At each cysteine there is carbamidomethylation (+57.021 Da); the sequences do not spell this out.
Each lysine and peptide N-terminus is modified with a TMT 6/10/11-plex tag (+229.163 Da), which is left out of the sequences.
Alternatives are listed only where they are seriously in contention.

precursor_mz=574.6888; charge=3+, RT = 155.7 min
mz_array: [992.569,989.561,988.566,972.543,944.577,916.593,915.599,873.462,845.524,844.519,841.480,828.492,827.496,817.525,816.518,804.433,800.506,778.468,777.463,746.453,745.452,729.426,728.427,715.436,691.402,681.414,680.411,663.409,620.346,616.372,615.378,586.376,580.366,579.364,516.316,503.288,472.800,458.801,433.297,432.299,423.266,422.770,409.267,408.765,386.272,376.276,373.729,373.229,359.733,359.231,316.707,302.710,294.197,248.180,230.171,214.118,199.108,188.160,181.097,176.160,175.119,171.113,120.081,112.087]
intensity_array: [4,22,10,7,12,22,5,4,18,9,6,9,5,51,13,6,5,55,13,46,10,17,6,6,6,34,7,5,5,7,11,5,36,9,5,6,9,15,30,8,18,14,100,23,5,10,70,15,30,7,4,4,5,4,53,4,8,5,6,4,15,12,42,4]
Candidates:
1. RFVNVVPTFGK	99%
Theoretical neutral mass: 1721.0394 Da
Mass error: +3.0 ppm
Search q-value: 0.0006
Protein's organism: Mus musculus
Neutral mass: 1721.045 Da
What each peak is:
  112.087 imm(R-NH3)
  120.081 imm(F)
  171.113 int. PT-CO
  181.097 int. PT-H2O
  199.108 int. PT
  214.118 int. VN
  230.171 tag ion
  316.707 b3++
  373.729 b4++
  376.276 y1+
  386.272 b1+
  423.266 b5++
  433.297 y2+
  472.800 b6++
  516.316 b2-NH3+
  580.366 y3+
  615.378 b3-NH3+
  663.409 y4-H2O+
  681.414 y4+
  729.426 b4-NH3+
  746.453 b4+
  778.468 y5+
  817.525 a5+
  828.492 b5-NH3+
  845.524 b5+

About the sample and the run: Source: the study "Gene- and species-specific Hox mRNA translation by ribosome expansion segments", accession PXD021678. Derived from Mus musculus. The study asks how a stem-loop in the 5' UTR of mouse Hoxa9 mRNA recruits ribosomes through rRNA expansion segment ES9S. RNA-protein complexes were pulled down with 4xS1m-aptamer fusion RNAs (Hoxa9 elements P3 and P4 in C3H/10T1/2 cell lysate; Hoxa9 IRES180 and an unrelated viral IRES in E11.5 embryo lysate) against an aptamer-only control, and quantified by TMT 6plex. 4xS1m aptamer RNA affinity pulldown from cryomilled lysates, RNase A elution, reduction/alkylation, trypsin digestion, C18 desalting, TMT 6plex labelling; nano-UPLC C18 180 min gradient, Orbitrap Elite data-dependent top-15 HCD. The sample: strain: C3H/10T1/2; material: cell lysate; extract: 4xS1m aptamer RNA pulldown, RNase A eluate. The digesting enzyme was trypsin. How were the spectra acquired? On LTQ Orbitrap Elite, using HCD.